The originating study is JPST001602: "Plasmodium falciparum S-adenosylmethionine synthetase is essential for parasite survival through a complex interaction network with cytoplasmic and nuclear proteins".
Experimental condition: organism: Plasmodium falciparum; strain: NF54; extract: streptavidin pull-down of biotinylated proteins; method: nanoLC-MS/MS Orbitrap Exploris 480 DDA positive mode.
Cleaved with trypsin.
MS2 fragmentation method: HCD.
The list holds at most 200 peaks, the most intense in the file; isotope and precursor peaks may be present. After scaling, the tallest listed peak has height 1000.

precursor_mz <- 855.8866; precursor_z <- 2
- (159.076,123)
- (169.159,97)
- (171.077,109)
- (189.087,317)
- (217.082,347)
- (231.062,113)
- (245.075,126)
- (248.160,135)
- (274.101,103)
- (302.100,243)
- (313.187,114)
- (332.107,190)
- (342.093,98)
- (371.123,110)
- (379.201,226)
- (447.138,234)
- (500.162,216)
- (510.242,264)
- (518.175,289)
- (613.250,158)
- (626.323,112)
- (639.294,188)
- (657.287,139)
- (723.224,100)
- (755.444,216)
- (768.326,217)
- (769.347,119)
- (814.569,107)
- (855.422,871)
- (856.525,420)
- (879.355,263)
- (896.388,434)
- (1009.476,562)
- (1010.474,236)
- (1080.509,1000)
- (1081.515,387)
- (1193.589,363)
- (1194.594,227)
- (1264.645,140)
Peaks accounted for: 248.160 = y2+ +TK, 379.201 = y3+ +M, 510.242 = y4+ +M, 639.294 = y5+ +E, 768.326 = y6+ +E, 896.388 = y7+ +Q, 1009.476 = y8+ +L, 1080.509 = y9+ +A, 1193.589 = y10+ +L, 1264.645 = y11+ +A, 217.082 = b2+ +SE, 332.107 = b3+ +D, 447.138 = b4+ +D, 518.175 = b5+ +A, 879.355 = y7-NH3+, 500.162 = b5-H2O+, 613.250 = b6-H2O+, 189.087 = a2+, 231.062 = internal DD, 245.075 = internal ED, 302.100 = internal DDA, 313.187 = internal ALQ, 1010.474 = y8+ M+1, 1081.515 = y9+ M+1, 1194.594 = y10+ M+1
Putative peptide: SEDDALALQEEMMTK
Probability correct: 99%
Competing matches: none
Chemical formula: C69H115N17O29S2
Monoisotopic mass: 1709.7488 Da
Intensity explained: 72%
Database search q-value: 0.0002
Stretches of unproven order: S1-E2, T14-K15